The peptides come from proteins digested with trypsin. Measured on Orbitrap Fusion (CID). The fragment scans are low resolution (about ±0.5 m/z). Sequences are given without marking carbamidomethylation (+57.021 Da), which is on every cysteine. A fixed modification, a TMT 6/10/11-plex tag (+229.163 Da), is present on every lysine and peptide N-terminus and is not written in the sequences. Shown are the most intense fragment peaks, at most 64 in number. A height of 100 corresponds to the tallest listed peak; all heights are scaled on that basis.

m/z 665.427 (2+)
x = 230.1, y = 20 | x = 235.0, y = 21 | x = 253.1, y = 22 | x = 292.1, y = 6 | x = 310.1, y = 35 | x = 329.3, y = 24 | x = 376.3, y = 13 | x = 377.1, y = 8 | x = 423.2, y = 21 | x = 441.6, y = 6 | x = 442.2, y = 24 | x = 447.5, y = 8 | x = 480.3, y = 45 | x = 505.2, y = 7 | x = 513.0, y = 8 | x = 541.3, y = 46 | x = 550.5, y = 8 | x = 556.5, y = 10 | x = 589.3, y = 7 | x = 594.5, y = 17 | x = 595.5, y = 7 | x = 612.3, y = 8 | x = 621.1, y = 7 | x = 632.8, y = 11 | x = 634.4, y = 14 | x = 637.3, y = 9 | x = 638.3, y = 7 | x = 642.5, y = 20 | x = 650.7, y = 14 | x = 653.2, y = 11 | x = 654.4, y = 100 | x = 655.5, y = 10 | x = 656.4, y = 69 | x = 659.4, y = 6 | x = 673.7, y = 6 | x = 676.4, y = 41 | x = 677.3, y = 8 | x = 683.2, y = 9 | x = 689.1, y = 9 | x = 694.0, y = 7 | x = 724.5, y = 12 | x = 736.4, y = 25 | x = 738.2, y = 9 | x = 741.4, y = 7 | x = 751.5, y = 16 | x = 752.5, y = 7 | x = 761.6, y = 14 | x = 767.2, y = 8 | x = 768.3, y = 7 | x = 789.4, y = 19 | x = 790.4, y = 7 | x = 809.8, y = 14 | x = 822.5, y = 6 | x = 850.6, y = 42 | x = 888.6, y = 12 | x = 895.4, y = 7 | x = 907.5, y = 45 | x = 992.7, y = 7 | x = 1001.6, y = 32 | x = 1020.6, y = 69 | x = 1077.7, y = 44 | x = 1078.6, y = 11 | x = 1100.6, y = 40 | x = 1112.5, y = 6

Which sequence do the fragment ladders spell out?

The precursor is at m/z 665.427, its charge is 2+, and its neutral mass is 1328.839 Da.

y-ion ladder, read starting at the C-terminus, from H2O plus a proton (19.018):
y2 253.1: +234.1 = a gap, perhaps A + Y, or F + S, or H + P, or M(+15.99) + S
y3 310.1: +57.0 = G
y4 423.2: +113.1 = L/I
y5 480.3: +57.1 = G
y7 676.4: +196.1 = a gap, perhaps P + V
y8 789.4: +113.0 = L/I
y9 888.6: +99.2 = V
y10 1001.6: +113.0 = L/I
Step from the final y ion to the whole peptide (MH+): 328.2 = V with the terminal +229.16

b ladder, read from the N-terminal end, beginning with a proton (1.007):
b1 329.3: +328.3 = V with the terminal +229.16
b2 442.2: +112.9 = L/I
b3 541.3: +99.1 = V
b4 654.4: +113.1 = L/I
b5 751.5: +97.1 = P
b6 850.6: +99.1 = V
b7 907.5: +56.9 = G
b8 1020.6: +113.1 = L/I
b9 1077.7: +57.1 = G
What is left from the last b ion to MH+ less water: 234.1 = a gap, perhaps A + Y, or F + S, or H + P, or M(+15.99) + S

Combined: VLVLPVGLG{234.1}. These steps give only the mass of each gap. Any L could be I.

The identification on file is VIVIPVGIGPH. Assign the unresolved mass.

PH weighs 234.112, for the gap of 234.1.
The peptide's calculated mass is 1328.838 Da.

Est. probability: 0.99
Marked peaks: 235.0: y_2-H2O | 253.1: y_2 | 292.1: y_3-H2O | 310.1: y_3 | 329.3: b_1 | 423.2: y_4 | 442.2: b_2 | 480.3: y_5 | 541.3: b_3 | 654.4: b_4 | 655.5: b_4 iso1 | 656.4: parent-H2O(2+) | 676.4: y_7 | 677.3: y_7 iso1 | 751.5: b_5 | 752.5: b_5 iso1 | 789.4: y_8 | 790.4: y_8 iso1 | 822.5: a_6 | 850.6: b_6 | 888.6: y_9 | 907.5: b_7 | 992.7: a_8 | 1001.6: y_10 | 1020.6: b_8 | 1077.7: b_9 | 1078.6: b_9 iso1